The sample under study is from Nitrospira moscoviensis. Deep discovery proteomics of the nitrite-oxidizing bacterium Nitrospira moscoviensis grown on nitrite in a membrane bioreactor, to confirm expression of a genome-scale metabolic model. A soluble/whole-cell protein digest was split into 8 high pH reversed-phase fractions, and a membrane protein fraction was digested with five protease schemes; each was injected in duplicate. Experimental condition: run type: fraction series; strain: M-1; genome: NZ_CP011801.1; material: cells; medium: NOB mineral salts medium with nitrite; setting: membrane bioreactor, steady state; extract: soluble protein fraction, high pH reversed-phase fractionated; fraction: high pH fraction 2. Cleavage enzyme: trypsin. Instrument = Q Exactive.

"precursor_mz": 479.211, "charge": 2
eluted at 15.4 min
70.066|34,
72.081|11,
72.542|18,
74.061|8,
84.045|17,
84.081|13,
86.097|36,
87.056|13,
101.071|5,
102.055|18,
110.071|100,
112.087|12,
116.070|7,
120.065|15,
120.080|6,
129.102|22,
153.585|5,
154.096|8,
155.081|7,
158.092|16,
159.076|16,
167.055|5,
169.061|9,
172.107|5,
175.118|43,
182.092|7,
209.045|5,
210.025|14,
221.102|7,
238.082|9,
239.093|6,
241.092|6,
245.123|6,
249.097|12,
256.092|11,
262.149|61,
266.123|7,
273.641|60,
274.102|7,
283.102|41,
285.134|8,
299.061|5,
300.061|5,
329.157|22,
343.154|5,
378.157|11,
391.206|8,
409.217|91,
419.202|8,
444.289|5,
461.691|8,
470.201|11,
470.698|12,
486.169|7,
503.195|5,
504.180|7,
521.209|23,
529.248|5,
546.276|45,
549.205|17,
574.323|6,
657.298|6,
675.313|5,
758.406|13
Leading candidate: [Gln->pyro-Glu]-QGNEHFSR
Certainty: very strong
PTMs: cyclisation to pyroglutamate on the N-terminus
Formula: C40H56N14O14
Theoretical neutral mass: 956.4100 Da
Matched intensity: 63%
Bonds covered: 6 of 7
Protein match: Uncharacterized protein (NITMOv2_1320, A0A0K2G9X2)
Protein positions: 14-21
Taxon: Nitrospira moscoviensis
Order not fixed by the main ion series: Q1-G2
Marked peaks:
175.12 y1
262.15 y2
409.22 y3
546.28 y4
273.64 y4++
675.31 y5
169.06 b2
283.10 b3
549.21 b5
158.09 y1-NH3
245.12 y2-NH3
391.21 y3-H2O
529.25 y4-NH3
329.16 y5-H2O++
84.05 a1
521.21 a5
470.20 precursor-H2O++
470.70 precursor-NH3++
285.13 internal HF
87.06 Imm-N
101.07 Imm-Q
102.06 Imm-E
110.07 Imm-H
112.09 Imm-R-NH3
120.08 Imm-F